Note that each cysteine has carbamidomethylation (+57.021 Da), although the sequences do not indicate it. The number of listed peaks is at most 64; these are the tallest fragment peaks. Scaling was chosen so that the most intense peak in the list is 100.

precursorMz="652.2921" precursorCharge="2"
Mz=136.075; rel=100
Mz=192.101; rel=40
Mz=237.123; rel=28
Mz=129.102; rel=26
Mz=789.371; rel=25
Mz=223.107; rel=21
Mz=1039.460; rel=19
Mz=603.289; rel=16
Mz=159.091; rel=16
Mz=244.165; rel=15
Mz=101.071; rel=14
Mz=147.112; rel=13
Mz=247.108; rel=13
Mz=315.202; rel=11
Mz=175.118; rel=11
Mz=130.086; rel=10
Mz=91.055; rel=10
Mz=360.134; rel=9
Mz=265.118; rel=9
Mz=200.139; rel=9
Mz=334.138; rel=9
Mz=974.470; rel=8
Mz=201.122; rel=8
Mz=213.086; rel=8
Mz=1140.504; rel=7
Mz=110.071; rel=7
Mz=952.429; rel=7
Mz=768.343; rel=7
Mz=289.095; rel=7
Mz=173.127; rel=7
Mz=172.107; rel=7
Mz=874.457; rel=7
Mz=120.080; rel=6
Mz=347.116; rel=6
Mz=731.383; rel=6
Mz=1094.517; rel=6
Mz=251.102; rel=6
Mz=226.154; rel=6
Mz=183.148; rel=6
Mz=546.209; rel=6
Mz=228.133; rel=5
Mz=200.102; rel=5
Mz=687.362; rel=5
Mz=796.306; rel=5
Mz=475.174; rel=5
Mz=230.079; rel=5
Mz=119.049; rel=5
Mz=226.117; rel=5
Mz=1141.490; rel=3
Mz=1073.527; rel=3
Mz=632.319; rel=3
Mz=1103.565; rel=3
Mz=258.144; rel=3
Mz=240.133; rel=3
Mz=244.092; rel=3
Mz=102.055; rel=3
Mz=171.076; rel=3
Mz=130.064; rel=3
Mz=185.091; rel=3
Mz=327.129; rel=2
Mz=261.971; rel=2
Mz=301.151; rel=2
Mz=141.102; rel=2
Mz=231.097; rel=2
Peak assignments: 101.071 = immonium Q; 129.102 = y1-H2O; 130.086 = y1-NH3; 136.075 = immonium Y; 147.112 = y1; 159.091 = immonium W; 172.107 = QA-CO internal; 200.102 = QA internal; 223.107 = SY-CO internal; 226.154 = y2-H2O; 237.123 = a2; 244.165 = y2; 247.108 = b2-H2O; 251.102 = SY internal; 265.118 = b2; 289.095 = CQ internal; 315.202 = y3; 334.138 = b3-H2O; 347.116 = WC internal; 360.134 = CQA internal; 475.174 = WCQ internal; 546.209 = WCQA internal; 603.289 = y5; 789.371 = y6; 952.429 = y7; 1039.460 = y8; 1140.504 = y9
Proposed peptide: YTSYWCQAPK - 0.99
Elemental formula: C60H82N14O17S; Precursor mass error: -0.5 ppm; Backbone bonds with an ion: 8 of 9; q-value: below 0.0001; Stretches of unproven order: C6-Q7

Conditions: The sample under study is from Mytilus edulis. Cleavage enzyme: trypsin. Instrument = Q Exactive.